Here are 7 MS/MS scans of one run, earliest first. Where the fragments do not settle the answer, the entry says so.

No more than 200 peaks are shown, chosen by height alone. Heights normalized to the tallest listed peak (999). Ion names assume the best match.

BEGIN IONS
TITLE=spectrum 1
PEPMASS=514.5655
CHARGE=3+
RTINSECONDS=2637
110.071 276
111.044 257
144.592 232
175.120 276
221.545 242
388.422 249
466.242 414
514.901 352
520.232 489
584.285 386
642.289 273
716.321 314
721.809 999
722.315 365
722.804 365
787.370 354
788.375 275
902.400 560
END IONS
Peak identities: 175.120 is y1 +R, 466.242 is y3 +YQ, 787.370 is y6 +ASY, 902.400 is y7 +D, 520.232 is y8^2+ +H, 584.285 is y9^2+ +K, 721.809 is y11^2+ +C[Carbamidomethyl]D, 110.071 is H immonium, 722.315 is y11^2+ isotope, 788.375 is y6 isotope
Best candidate: VC[Carbamidomethyl]DKHDASYYQR (prob. 0.99)

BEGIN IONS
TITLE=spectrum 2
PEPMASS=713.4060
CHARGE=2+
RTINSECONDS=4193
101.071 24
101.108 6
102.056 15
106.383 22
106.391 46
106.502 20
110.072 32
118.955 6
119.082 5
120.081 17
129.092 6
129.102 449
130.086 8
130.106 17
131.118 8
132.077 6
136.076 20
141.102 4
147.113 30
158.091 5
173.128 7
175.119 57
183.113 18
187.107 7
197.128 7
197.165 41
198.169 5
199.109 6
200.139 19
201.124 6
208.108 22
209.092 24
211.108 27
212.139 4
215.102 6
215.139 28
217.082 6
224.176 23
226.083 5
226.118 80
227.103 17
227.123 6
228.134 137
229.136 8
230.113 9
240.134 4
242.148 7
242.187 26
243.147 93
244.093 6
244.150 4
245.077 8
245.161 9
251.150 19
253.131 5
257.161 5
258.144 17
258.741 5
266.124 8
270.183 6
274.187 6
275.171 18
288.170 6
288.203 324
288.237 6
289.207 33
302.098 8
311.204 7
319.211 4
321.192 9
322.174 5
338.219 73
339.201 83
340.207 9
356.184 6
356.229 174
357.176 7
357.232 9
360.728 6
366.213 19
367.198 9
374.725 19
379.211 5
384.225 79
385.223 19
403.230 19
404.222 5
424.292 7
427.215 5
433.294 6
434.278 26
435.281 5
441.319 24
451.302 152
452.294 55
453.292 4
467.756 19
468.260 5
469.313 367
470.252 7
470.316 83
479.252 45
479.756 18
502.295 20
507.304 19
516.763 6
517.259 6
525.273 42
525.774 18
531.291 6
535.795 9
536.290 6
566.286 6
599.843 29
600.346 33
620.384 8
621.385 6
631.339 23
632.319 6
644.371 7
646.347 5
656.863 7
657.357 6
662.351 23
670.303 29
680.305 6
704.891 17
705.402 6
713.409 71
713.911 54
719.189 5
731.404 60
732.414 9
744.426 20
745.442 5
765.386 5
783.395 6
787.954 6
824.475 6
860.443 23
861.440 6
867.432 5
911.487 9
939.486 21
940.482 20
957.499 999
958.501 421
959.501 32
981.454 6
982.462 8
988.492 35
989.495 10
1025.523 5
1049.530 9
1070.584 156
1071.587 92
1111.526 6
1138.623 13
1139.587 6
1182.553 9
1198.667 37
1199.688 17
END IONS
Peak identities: 175.119 is y1 +R, 288.203 is y2 +I, 403.230 is y3 +D, 531.291 is y4 +Q, 644.371 is y5 +L, 731.404 is y6 +S, 860.443 is y7 +E, 957.499 is y8 +P, 479.252 is y8^2+, 1070.584 is y9 +L, 535.795 is y9^2+, 1198.667 is y10 +K, 599.843 is y10^2+, 656.863 is y11^2+ +N, 228.134 is b2 +IN, 356.229 is b3 +K, 469.313 is b4 +L, 158.091 is y1-17, 385.223 is y3-18, 939.486 is y8-18, 470.252 is y8-18^2+, 211.108 is b2-17, 338.219 is b3-18, 339.201 is b3-17, 451.302 is b4-18, 200.139 is a2, 441.319 is a4, 704.891 is prec-17^2+, 713.409 is prec^2+, 173.128 is SL-28 internal, 183.113 is SL-18 internal, 199.109 is PE-28 internal, 201.124 is SL internal, 209.092 is PE-18 internal, 217.082 is ES internal, 227.103 is PE internal, 242.148 is LQ internal, 242.187 is KL internal, 243.147 is NK internal, 244.093 is QD internal, 357.176 is LQD internal, 670.303 is PESLQD internal, 101.071 is Q immonium, 101.108 is K immonium, 102.056 is E immonium, 229.136 is b2 isotope, 244.150 is NK internal isotope, 289.207 is y2 isotope, 340.207 is b3-17 isotope, 357.232 is b3 isotope, 470.316 is b4 isotope, 479.756 is y8^2+ isotope, 600.346 is y10^2+ isotope, 713.911 is prec^2+ isotope, 732.414 is y6 isotope, 861.440 is y7 isotope, 940.482 is y8-18 isotope, 958.501 is y8 isotope, 959.501 is y8 2nd isotope, 1071.587 is y9 isotope
Best candidate: INKLPESLQDIR (prob. 0.99)

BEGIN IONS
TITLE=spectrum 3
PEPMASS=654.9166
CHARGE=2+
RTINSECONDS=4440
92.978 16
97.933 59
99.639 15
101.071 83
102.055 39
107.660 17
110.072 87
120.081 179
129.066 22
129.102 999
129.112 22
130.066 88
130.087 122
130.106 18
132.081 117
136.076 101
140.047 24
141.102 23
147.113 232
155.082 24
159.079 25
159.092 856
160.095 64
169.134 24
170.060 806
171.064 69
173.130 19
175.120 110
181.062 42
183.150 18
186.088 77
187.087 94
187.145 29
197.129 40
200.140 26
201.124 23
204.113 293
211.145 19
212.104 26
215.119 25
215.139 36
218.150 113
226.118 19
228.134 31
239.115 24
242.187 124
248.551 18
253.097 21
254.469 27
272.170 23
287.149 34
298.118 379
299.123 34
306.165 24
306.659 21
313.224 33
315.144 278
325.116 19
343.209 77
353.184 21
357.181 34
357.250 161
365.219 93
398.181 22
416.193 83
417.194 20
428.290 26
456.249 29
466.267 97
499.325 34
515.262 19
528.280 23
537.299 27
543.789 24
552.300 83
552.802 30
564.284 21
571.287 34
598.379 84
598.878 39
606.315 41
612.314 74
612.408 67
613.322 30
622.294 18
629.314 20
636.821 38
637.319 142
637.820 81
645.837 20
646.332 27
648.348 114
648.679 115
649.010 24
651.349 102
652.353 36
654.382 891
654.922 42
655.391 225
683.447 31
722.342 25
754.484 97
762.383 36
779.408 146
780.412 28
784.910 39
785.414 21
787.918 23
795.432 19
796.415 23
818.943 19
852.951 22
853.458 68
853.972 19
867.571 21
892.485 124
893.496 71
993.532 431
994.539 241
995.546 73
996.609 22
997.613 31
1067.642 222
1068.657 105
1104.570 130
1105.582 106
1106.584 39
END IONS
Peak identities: 147.113 is y1 +K, 357.250 is y3 +PI, 428.290 is y4 +A, 499.325 is y5 +A, 612.408 is y6 +I, 683.447 is y7 +A, 754.484 is y8 +A, 867.571 is y9 +L, 996.609 is y10 +E, 1067.642 is y11 +A, 598.379 is y12^2+ +K, 242.187 is b2 +LK, 313.224 is b3 +A, 129.102 is y1-18, 130.087 is y1-17, 654.922 is prec^2+, 102.055 is E immonium, 598.878 is y12^2+ isotope
Best candidate: LKAELAAIAAPIK (prob. 0.90)

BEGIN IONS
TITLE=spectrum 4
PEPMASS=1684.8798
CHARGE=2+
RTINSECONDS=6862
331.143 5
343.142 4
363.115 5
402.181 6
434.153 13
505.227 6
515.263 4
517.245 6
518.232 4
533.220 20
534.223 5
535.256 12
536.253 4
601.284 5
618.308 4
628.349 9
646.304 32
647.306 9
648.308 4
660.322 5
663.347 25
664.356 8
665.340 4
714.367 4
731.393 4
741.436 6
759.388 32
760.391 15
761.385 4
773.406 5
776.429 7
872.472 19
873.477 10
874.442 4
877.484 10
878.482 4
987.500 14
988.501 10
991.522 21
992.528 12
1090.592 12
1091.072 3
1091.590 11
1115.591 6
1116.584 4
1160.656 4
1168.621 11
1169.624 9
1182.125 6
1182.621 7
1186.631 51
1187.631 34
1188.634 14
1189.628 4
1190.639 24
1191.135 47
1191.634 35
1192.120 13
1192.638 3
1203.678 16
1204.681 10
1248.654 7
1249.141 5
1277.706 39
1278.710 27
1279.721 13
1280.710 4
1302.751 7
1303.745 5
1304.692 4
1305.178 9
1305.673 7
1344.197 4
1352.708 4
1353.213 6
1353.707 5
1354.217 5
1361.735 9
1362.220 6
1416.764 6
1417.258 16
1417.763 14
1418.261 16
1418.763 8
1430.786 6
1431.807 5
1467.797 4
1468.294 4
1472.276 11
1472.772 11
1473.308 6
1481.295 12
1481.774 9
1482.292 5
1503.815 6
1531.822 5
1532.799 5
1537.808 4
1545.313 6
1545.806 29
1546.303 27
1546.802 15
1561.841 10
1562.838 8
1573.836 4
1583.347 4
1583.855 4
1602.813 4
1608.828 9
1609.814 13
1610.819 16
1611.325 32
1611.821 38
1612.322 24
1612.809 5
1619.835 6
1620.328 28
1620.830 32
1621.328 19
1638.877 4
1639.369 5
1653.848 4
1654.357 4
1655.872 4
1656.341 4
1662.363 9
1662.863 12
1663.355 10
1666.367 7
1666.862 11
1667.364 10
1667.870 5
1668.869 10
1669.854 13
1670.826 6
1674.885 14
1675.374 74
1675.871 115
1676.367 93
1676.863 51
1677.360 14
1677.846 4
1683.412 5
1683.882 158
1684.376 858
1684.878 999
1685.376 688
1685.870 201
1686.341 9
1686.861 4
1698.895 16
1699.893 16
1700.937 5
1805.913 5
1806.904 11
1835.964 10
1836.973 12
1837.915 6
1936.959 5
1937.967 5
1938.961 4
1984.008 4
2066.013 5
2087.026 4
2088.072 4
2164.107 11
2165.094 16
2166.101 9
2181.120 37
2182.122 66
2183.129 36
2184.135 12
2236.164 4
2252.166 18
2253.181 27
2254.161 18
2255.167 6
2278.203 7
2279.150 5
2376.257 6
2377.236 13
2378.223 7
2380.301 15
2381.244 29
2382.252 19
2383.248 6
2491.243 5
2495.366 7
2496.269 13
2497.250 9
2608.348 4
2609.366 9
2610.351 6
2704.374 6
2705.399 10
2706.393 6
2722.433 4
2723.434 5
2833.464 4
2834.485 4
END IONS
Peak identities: 535.256 is y4, 663.347 is y5 +K, 1362.220 is y23^2+, 1503.815 is y26^2+ +AVL, 363.115 is b3 +MAC[Carbamidomethyl], 434.153 is b4 +A, 533.220 is b5 +V, 646.304 is b6 +L, 759.388 is b7 +L, 872.472 is b8 +L, 987.500 is b9 +D, 1115.591 is b10 +K, 1186.631 is b11 +A, 1668.869 is b15, 1805.913 is b16 +H, 1481.774 is b26^2+, 517.245 is y4-18, 518.232 is y4-17, 1545.806 is y13-18, 1610.819 is y28-17^2+, 1168.621 is b11-18, 1602.813 is b28-18^2+, 505.227 is a5, 618.308 is a6, 731.393 is a7, 1684.878 is prec^2+, 331.143 is C[Carbamidomethyl]AV internal, 402.181 is AC[Carbamidomethyl]AV internal, 534.223 is b5 isotope, 647.306 is b6 isotope, 648.308 is b6 2nd isotope, 664.356 is y5 isotope, 760.391 is b7 isotope, 873.477 is b8 isotope, 988.501 is b9 isotope, 1169.624 is b11-18 isotope, 1187.631 is b11 isotope, 1188.634 is b11 2nd isotope, 1189.628 is b11 3rd isotope, 1546.802 is y13-18 isotope, 1611.325 is y28-17^2+ isotope, 1611.821 is y28-17^2+ 2nd isotope, 1612.322 is y28-17^2+ 3rd isotope, 1685.376 is prec^2+ isotope, 1685.870 is prec^2+ 2nd isotope, 1806.904 is b16 isotope
Best candidate: MAC[Carbamidomethyl]AVLLLDKAPTFHHM[Oxidation]QVLVNTVKQEMK (prob. 0.90)

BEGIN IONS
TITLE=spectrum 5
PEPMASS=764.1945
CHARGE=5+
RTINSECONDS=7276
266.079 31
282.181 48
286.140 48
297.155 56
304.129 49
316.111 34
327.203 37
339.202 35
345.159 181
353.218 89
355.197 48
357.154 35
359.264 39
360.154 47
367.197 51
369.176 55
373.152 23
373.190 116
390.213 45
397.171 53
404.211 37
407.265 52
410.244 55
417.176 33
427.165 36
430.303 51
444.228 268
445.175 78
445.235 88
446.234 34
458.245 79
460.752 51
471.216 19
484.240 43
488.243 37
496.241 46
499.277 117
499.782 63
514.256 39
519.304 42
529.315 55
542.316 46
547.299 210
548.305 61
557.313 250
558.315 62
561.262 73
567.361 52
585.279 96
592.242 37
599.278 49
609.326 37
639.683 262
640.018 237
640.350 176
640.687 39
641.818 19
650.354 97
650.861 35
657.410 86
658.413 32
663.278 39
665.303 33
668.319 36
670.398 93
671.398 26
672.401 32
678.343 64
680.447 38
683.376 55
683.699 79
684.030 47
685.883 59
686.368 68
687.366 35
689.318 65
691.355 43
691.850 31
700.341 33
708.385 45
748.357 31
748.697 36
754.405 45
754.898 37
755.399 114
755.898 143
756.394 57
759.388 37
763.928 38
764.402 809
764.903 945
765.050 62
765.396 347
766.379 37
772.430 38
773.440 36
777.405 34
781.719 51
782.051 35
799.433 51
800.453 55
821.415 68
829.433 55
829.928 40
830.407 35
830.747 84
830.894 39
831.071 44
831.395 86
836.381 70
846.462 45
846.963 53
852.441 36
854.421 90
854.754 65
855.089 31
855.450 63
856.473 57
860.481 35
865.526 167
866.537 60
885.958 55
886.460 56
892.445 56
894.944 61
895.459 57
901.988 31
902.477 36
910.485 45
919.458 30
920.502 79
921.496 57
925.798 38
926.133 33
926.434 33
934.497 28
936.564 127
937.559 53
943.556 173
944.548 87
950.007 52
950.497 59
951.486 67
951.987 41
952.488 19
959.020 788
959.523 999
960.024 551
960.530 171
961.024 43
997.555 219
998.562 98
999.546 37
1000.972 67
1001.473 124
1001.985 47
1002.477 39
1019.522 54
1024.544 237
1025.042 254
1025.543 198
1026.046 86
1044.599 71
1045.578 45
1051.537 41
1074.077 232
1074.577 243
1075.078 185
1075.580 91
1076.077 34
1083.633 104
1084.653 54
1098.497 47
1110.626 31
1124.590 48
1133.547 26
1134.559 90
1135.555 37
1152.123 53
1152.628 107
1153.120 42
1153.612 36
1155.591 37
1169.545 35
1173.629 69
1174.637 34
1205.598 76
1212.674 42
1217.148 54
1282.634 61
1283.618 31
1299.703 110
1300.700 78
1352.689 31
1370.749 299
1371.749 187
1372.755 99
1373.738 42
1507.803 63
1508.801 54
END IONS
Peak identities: 407.265 is y3 +FLK, 657.410 is y5 +LH, 772.430 is y6 +D, 997.555 is y8 +PQ, 499.277 is y8^2+, 1110.626 is y9 +L, 1370.749 is y11 +PY, 685.883 is y11^2+, 1507.803 is y12 +H, 754.405 is y12^2+, 846.462 is y14^2+ +AL, 910.485 is y15^2+ +Q, 959.020 is y16^2+ +P, 639.683 is y16^3+, 1024.544 is y17^2+ +M, 1074.077 is y18^2+ +V, 1152.123 is y20^2+ +GV, 373.190 is b3 +VIC[Carbamidomethyl], 444.228 is b4 +A, 557.313 is b5 +I, 670.398 is b6 +L, 799.433 is b7 +E, 1155.591 is b10 +NNQ, 755.399 is y6-17, 547.299 is y9-17^2+, 901.988 is y15-17^2+, 950.007 is y16-18^2+, 950.497 is y16-17^2+, 895.459 is b8-18, 529.315 is a5, 286.140 is EGV internal, 297.155 is PQA internal, 316.111 is EEG internal, 339.202 is LPQ internal, 345.159 is IC[Carbamidomethyl]A internal, 357.154 is NNQ internal, 458.245 is IC[Carbamidomethyl]AI internal, 445.235 is b4 isotope, 446.234 is b4 2nd isotope, 499.782 is y8^2+ isotope, 558.315 is b5 isotope, 640.018 is y16^3+ isotope, 640.350 is y16^3+ 2nd isotope, 640.687 is y16^3+ 3rd isotope, 658.413 is y5 isotope, 671.398 is b6 isotope, 773.440 is y6 isotope, 846.963 is y14^2+ isotope, 959.523 is y16^2+ isotope, 960.024 is y16^2+ 2nd isotope, 960.530 is y16^2+ 3rd isotope, 998.562 is y8 isotope, 1025.042 is y17^2+ isotope, 1025.543 is y17^2+ 2nd isotope, 1026.046 is y17^2+ 3rd isotope, 1074.577 is y18^2+ isotope, 1075.078 is y18^2+ 2nd isotope, 1075.580 is y18^2+ 3rd isotope, 1152.628 is y20^2+ isotope, 1153.120 is y20^2+ 2nd isotope, 1153.612 is y20^2+ 3rd isotope, 1371.749 is y11 isotope, 1372.755 is y11 2nd isotope, 1508.801 is y12 isotope
Best candidate: VIC[Carbamidomethyl]AILENNQTEEGVVMPQALHPYLPQDLHFLK (prob. 0.99)

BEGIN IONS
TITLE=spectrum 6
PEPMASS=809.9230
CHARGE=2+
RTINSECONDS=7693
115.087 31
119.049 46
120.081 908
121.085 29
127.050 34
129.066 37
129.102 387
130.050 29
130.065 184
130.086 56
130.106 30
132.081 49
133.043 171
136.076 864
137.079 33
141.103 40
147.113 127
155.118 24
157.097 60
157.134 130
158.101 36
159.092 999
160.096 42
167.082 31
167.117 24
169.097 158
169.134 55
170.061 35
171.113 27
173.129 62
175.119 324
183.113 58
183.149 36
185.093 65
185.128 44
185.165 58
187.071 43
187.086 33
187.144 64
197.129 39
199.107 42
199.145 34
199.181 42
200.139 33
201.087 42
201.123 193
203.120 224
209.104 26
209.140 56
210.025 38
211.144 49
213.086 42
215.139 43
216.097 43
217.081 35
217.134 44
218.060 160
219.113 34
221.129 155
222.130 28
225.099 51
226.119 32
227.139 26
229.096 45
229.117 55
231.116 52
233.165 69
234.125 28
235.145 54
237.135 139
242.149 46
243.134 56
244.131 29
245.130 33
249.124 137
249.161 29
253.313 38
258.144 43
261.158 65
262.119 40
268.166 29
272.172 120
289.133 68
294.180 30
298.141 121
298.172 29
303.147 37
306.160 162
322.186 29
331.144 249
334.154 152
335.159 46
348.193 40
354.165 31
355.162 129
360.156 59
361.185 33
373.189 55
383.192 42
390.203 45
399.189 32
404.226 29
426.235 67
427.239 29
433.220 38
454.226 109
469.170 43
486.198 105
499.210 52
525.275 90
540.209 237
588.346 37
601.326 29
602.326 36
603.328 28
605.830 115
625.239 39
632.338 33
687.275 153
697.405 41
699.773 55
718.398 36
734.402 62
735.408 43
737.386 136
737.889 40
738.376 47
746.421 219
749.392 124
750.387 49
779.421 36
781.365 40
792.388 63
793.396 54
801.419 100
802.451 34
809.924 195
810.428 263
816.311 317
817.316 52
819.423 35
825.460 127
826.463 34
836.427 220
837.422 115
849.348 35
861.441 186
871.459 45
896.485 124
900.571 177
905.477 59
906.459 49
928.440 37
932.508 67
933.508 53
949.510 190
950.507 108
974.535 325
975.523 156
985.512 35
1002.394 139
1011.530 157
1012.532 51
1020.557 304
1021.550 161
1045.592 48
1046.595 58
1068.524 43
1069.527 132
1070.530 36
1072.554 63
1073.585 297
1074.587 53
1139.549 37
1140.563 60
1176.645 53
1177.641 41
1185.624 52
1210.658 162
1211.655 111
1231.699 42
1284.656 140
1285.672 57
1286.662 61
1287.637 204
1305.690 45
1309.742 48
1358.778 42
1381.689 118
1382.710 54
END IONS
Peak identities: no ion series assigned
Best candidate: no confident match

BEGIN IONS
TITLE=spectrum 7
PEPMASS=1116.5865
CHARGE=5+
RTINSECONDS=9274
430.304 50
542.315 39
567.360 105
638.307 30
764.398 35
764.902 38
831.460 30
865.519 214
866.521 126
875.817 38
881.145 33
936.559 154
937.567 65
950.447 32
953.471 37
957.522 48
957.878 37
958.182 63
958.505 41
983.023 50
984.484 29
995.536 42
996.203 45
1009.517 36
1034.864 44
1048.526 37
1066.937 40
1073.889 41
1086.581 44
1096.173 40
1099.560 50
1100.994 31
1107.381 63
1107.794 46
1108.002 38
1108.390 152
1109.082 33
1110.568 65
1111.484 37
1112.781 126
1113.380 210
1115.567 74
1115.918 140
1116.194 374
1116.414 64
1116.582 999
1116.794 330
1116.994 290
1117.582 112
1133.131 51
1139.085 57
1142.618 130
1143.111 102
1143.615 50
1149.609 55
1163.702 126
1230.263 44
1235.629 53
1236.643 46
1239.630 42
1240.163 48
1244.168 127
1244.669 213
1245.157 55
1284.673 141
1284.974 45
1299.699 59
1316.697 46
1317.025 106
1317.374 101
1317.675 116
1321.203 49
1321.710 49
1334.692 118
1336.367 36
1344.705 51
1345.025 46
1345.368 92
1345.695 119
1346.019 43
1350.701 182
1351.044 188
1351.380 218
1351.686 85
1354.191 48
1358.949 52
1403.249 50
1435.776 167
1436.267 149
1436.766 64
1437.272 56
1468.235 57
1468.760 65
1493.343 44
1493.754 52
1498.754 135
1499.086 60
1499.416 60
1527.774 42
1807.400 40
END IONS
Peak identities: no ion series assigned
Best candidate: unknown

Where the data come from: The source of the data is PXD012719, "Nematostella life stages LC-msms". The biological material was derived from Nematostella vectensis. The study compares proteomes, especially toxin abundances, across life stages of the sea anemone Nematostella vectensis. Unfertilized eggs (4 replicates) were re-run separately from other stages to avoid carry-over of abundant adult toxins, and one adult female sample was re-run for comparability with the earlier dataset. Cleavage enzyme: trypsin. Spectra were recorded on Q Exactive using HCD fragmentation.